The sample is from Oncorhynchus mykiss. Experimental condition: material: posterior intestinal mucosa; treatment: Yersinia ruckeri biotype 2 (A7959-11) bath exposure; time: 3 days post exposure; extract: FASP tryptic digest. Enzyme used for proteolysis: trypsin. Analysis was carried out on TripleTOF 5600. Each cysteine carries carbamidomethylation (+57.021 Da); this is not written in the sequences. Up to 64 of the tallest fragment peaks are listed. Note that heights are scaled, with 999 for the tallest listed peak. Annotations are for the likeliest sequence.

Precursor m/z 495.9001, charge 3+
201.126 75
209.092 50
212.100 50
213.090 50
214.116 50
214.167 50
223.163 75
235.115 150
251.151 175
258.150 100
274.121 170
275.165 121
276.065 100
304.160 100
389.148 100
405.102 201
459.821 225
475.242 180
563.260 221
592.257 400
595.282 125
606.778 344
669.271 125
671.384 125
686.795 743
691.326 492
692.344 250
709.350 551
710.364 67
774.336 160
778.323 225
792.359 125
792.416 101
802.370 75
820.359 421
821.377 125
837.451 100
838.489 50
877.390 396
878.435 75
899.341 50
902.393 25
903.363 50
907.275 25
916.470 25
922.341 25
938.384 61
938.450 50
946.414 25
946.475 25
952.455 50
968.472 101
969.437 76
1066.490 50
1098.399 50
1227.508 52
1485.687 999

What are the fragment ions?
mz,ion
258.150,y2-NH3
274.121,b2
275.165,y2
389.148,b3
405.102,int. CDE
475.242,y4
595.282,y5-NH3
606.778,y10^2
686.795,y11^2
692.344,y6-NH3
709.350,y6
837.451,y7
968.472,y8

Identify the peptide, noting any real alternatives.
ICDEMKPHAEQK
Est. probability: 99%

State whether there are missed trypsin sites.
No missed cleavages.

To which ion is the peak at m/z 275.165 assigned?
mz=275.165; ion=y2; description=the last 2 residues (QK), charge 1+

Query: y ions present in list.
y2, y4, y6, y7, y8, y10 and y11.

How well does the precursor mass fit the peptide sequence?
The calculated m/z is 495.8990, so the error is +2.2 ppm.